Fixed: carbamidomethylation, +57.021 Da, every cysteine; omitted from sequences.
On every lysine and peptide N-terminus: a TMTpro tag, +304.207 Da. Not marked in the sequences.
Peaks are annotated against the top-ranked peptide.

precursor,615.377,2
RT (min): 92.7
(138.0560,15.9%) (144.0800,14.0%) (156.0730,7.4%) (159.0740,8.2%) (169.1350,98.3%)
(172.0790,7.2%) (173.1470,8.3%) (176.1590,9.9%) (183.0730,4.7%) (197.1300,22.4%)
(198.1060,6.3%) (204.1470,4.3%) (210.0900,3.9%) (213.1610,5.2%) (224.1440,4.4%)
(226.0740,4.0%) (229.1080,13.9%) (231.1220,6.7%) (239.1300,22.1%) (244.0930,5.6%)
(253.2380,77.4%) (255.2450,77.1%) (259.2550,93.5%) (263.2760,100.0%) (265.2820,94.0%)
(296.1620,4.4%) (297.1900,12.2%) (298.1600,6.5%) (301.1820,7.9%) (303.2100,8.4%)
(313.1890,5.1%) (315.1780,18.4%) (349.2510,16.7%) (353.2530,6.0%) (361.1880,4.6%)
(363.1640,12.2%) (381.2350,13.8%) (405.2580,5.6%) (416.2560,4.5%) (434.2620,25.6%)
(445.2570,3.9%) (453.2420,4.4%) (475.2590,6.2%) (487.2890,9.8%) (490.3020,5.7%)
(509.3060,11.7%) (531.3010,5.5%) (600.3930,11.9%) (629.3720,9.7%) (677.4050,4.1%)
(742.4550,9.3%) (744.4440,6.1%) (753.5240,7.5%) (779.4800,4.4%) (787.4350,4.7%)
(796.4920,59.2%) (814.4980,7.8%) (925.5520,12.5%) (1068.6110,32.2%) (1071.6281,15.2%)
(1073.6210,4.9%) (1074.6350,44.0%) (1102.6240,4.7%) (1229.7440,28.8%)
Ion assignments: 796.4920 is y7, 1229.7440 is precursor, 434.2620 is b1, 600.3930 is y5, 487.2890 is y4, 814.4980 is b5, 531.3010 is b2, 416.2560 is y3, 779.4800 is y7-NH3
Best hit: EPVLAQLR, 0.90
PTMs: only the fixed ones | Bond coverage: 5 of 7 | Residues the ladder does not order: Q6-R8

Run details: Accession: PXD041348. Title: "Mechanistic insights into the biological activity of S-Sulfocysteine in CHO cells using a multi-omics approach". The sample derives from Cricetulus griseus. Peptides were produced with trypsin as the protease. Which instrument? timsTOF Pro.